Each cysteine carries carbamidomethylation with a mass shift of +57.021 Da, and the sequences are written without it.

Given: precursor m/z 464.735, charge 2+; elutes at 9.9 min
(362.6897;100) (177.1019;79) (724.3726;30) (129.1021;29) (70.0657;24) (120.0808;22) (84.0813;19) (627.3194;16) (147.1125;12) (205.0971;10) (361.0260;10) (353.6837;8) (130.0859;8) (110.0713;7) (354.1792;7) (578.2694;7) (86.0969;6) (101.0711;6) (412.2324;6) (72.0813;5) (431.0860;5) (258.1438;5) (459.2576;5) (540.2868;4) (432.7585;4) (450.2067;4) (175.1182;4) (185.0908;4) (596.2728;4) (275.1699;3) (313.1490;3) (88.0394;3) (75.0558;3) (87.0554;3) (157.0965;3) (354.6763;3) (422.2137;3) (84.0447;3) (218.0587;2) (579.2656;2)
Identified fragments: 147.1125 is y1 +K, 275.1699 is y2 +Q, 412.2324 is y3 +H, 540.2868 is y4 +Q, 627.3194 is y5 +S, 724.3726 is y6 +P, 362.6897 is y6++, 205.0971 is b2 +GF, 129.1021 is y1-H2O, 130.0859 is y1-NH3, 258.1438 is y2-NH3, 353.6837 is y6-H2O++, 354.1792 is y6-NH3++, 177.1019 is a2, 157.0965 is internal PS-CO, 185.0908 is internal PS, 313.1490 is internal PSQ, 450.2067 is internal PSQH, 578.2694 is internal PSQHQ, 70.0657 is imm(P), 84.0447 is imm(Q-NH3), 84.0813 is imm(K-NH3), 101.0711 is imm(Q), 110.0713 is imm(H), 120.0808 is imm(F)
Rank 1: GFPSQHQK (0.99)
PTMs: none
Chemical formula: C41H61N13O12
Matched intensity: 87%
Backbone bonds with an ion: 6 of 7
Organism: Nasonia vitripennis
Observed mass: 927.455 Da

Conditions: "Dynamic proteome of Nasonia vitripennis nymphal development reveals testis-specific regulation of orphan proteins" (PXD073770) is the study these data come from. Material from Nasonia vitripennis was analysed. Peptides were generated by digestion with trypsin. Instrument for these spectra: Q Exactive HF.